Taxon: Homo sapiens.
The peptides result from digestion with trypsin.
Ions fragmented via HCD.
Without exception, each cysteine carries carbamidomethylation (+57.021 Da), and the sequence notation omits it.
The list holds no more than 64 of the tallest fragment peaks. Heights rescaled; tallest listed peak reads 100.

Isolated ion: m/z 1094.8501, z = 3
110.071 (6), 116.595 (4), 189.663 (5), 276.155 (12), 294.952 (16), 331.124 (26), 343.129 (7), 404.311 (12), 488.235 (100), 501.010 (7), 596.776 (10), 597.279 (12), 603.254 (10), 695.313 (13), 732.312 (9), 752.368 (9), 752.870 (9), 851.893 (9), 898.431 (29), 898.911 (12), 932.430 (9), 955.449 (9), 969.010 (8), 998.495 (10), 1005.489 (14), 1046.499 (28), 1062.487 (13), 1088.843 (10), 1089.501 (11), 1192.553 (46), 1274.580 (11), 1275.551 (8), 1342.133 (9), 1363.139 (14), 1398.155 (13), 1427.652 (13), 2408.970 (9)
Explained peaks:
110.071 immonium H
276.155 y2
331.124 b4
488.235 y4
596.776 b12^2+
597.279 b12^2+ 13C
603.254 y5
695.313 b8
732.312 y6
752.368 b15^2+
752.870 b15^2+ 13C
898.431 b17^2+
932.430 y8
955.449 b19^2+
1062.487 b21^2+
1088.843 prec-H2O^3+
1192.553 b12
1274.580 y11
1363.139 y24^2+
1398.155 b27^2+
Putative peptide: GSDAVGAHNVFHPLTYEGGVDLNSIQ(deam)DPDEK
ID confidence: moderate
Alternative assignments: GSDAVGAHNVFHPLTYEGGVDLNSIQDPDEK via the M+1 peak (very weak)
Source protein: Protein FAN (NSMAF, Q92636)
Taxon: Homo sapiens
Observed mass: 3281.528 Da